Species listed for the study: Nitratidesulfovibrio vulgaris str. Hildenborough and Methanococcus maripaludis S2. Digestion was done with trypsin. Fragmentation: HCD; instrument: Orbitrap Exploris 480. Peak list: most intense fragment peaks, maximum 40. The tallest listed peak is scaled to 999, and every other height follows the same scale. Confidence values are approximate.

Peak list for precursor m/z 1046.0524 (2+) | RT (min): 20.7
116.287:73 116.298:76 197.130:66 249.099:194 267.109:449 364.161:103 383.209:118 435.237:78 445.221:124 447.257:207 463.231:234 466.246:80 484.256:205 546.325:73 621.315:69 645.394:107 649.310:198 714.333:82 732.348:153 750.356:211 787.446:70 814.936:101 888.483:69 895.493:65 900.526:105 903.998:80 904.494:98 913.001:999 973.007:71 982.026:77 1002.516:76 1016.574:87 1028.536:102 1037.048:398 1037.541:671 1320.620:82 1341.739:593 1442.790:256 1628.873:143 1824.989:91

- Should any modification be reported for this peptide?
  No, none to report.

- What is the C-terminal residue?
  Lysine (K)

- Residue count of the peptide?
  18 residues.

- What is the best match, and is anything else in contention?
  EHPVWTPEVKQDVVTQAK
Confidence: 99%

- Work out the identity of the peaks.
  197.130 is int. PV, 249.099 is b2-H2O, 267.109 is b2, 364.161 is b3, 383.209 is int. PVW, 435.237 is a4, 445.221 is b4-H2O, 447.257 is y4, 463.231 is b4, 484.256 is int. PVWT, 546.325 is y5, 621.315 is a5, 645.394 is y6, 649.310 is b5, 732.348 is b6-H2O, 750.356 is b6, 814.936 is y14++, 888.483 is y8, 903.998 is y16-H2O++, 904.494 is y16-H2O++ 13C, 913.001 is y16++, 1016.574 is y9, 1037.048 is p-H2O++, 1037.541 is p-NH3++, 1341.739 is y12, 1442.790 is y13, 1628.873 is y14, 1824.989 is y16

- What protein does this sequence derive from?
  Archaeal glutamate synthase [NADPH] (gltB, Q6M137, Methanococcus maripaludis), residues 74 to 91.

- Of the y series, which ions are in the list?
  y4, y5, y6, y8, y9, y12, y13, y14 and y16.

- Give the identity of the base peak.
  That's y16++ at m/z 913.001, in other words the last 16 residues (PVWTPEVKQDVVTQAK), charge 2+.

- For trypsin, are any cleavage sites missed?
  Cleavage did not occur after K10; the total is 1.